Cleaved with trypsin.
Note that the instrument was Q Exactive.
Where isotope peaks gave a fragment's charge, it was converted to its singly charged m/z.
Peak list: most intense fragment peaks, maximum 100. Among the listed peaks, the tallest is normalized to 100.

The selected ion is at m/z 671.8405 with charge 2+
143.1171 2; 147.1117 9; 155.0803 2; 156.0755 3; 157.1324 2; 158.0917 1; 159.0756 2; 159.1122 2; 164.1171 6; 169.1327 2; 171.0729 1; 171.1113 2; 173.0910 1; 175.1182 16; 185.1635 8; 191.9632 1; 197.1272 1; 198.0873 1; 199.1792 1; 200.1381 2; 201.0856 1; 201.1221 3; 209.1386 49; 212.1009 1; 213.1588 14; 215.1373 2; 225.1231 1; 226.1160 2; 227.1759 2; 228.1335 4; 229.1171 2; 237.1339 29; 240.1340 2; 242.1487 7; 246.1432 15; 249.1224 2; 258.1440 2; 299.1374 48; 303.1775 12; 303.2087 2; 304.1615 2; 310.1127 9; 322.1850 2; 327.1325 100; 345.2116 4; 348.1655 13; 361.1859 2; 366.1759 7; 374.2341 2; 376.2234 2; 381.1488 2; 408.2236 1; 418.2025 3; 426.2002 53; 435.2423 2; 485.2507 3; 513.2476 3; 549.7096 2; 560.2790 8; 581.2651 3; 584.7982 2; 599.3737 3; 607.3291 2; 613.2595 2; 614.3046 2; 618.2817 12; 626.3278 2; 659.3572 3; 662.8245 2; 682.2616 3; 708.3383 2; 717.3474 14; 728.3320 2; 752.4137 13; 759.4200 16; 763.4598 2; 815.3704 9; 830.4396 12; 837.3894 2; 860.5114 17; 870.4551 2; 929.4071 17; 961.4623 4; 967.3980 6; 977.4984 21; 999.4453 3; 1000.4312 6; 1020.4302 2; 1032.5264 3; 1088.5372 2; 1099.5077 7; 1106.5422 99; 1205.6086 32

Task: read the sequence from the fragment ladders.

Neutral precursor mass: 1341.666 Da, from m/z 671.8405 at charge 2+.

Start at 19.018 (water plus a proton) and follow the y series from the C-terminus:
y1 175.1182: +156.1004 = R
y2 304.1615: +129.0433 = E
y3 418.2025: +114.0410 = N
y5 618.2817: +200.0792 = a gap (could be A + E, or C + P, in either order)
y6 717.3474: +99.0657 = V
y7 830.4396: +113.0922 = L/I
y8 977.4984: +147.0588 = F
y9 1106.5422: +129.0438 = E
y10 1205.6086: +99.0664 = V
Final y -> MH+: 137.07 = H

The b ladder begins at 1.007 (a proton) and is read from the N-terminus:
b2 237.1339: +236.1266 = a gap (could be H + V, in either order)
b3 366.1759: +129.0420 = E
b4 513.2476: +147.0717 = F
b5 626.3278: +113.0802 = L/I

The steps fix HVEFLV<200.0792>NER, where a mass stands for residues that they leave open. I and L are not distinguished.

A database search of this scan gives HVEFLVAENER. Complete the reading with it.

200.0792 = AE (calculated 200.080)
The whole peptide comes to 1341.668 Da, against 1341.666 measured.

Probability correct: 0.99
Peak annotations: 158.0917 y1-NH3+, 175.1182 y1+, 209.1386 a2+, 237.1339 b2+, 304.1615 y2+, 348.1655 b3-H2O+, 366.1759 b3+, 418.2025 y3+, 485.2507 a4+, 513.2476 b4+, 618.2817 y5+, 626.3278 b5+, 717.3474 y6+, 830.4396 y7+, 977.4984 y8+, 1088.5372 y9-H2O+, 1106.5422 y9+, 1205.6086 y10+